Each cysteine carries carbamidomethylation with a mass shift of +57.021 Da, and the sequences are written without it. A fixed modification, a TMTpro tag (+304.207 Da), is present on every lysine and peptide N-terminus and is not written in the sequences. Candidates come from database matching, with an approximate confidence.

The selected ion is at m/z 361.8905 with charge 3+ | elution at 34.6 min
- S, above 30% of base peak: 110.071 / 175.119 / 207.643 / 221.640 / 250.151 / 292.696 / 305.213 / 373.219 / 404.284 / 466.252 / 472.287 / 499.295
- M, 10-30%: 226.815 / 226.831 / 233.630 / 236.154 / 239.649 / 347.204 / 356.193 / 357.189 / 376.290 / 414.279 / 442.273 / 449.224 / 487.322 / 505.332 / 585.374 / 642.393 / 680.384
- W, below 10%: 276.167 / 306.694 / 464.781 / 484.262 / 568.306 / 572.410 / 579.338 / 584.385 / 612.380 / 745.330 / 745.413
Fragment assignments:
110.07 → imm H
175.12 → y1
221.64 → b1++
250.15 → b2++
276.17 → y2
305.21 → intact tag
306.69 → b3++
356.19 → y3-NH3
373.22 → y3
414.28 → a1
442.27 → b1
472.29 → y4
499.30 → b2
584.39 → a3
585.37 → y5
612.38 → b3
642.39 → y6
Suggested sequence: HGIVPTR
Assignment confidence: 99%
Alternative assignments: none
Modifications: only the fixed ones | Elemental formula: C42[13C]7H83N13[15N]2O12 | Share of listed intensity explained: 58% | Bonds covered: 6 of 6 | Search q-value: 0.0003 | Observed mass: 1082.650 Da

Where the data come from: Protein digestion was performed with trypsin. Spectrometer: Orbitrap Fusion Lumos.